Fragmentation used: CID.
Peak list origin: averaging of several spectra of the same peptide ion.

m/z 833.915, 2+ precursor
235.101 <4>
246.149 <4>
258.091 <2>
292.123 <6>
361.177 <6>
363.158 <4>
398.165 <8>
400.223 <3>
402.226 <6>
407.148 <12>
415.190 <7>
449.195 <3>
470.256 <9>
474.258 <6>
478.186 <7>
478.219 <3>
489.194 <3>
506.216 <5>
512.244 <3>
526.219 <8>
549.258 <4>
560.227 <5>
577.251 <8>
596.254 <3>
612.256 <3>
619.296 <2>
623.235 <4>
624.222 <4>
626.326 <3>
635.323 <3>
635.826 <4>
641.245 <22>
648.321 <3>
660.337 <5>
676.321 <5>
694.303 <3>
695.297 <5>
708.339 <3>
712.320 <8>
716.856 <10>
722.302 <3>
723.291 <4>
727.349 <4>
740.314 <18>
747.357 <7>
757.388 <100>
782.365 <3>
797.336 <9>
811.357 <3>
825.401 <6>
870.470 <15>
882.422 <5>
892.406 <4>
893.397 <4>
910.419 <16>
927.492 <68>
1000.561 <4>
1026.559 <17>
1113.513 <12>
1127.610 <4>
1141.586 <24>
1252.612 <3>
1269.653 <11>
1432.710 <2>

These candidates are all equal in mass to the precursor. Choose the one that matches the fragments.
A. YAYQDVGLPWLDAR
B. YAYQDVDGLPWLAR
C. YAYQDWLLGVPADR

A = YAYQDVGLPWLDAR. How many b and y ions match? 20 for A, 13 for B and 11 for C.

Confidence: almost certain
Assignments: {"y6": 757.388, "y8": 927.492, "y10": 1141.586, "b5": 641.245, "b6": 740.314, "y9": 1026.559, "b8": 910.419, "y7": 870.470, "internal YQD": 407.148, "y11": 1269.653, "y12^2+": 716.856, "b7": 797.336, "b3": 398.165, "b4": 526.219, "a6": 712.320, "internal WLD": 415.190, "internal AYQD": 478.186, "precursor-NH3^2+": 825.401, "internal YQ": 292.123, "y3": 361.177, "y4": 474.258, "a8": 882.422, "internal YQDV": 506.216, "y5": 660.337, "b6-NH3": 723.291, "b5-H2O": 623.235, "b8-NH3": 893.397, "y11^2+ M+1": 635.826, "b2": 235.101, "b5-NH3": 624.222, "y2": 246.149, "b8-H2O": 892.406, "internal AYQ": 363.158, "y11-H2O^2+": 626.326, "y11^2+": 635.323, "y12-NH3^2+": 708.339, "b6-H2O": 722.302, "internal PWLD": 512.244, "y11-NH3": 1252.612, "y12": 1432.710}